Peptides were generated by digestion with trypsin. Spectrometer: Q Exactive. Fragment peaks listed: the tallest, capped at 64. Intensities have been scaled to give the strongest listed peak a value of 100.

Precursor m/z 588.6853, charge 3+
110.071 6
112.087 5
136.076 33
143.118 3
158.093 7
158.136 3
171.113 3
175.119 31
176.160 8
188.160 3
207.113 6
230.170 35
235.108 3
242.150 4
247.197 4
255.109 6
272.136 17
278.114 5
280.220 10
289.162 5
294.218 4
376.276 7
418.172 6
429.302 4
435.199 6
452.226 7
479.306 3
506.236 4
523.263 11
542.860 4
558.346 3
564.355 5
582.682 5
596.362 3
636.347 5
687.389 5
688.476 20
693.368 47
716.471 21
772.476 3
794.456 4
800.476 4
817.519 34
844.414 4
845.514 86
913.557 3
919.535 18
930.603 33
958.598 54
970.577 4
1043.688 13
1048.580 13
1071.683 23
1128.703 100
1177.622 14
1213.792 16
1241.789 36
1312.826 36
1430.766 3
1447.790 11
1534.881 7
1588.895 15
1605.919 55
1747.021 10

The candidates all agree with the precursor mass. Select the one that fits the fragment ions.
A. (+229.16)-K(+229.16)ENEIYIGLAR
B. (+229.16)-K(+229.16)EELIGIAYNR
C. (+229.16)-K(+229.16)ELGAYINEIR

(+229.16)-K(+229.16)EELIGIAYNR, labeled B.

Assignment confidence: 99%
What each peak is:
175.119	y1
289.162	y2
452.226	y3
523.263	y4
636.347	y5
693.368	y6
919.535	y8
1048.580	y9
1177.622	y10
294.218	b1²⁺
716.471	b2
845.514	b3
958.598	b4
1071.683	b5
1128.703	b6
1241.789	b7
1312.826	b8
158.093	y1-NH3
272.136	y2-NH3
435.199	y3-NH3
506.236	y4-NH3
688.476	a2
817.519	a3
930.603	a4
1043.688	a5
1213.792	a7
582.682	precursor-H2O³⁺
143.118	internal IG-CO
171.113	internal IG
207.113	internal AY-CO
235.108	internal AY
242.150	internal GIA
278.114	internal YN
112.087	imm. R-NH3
136.076	imm. Y
230.170	cleaved tag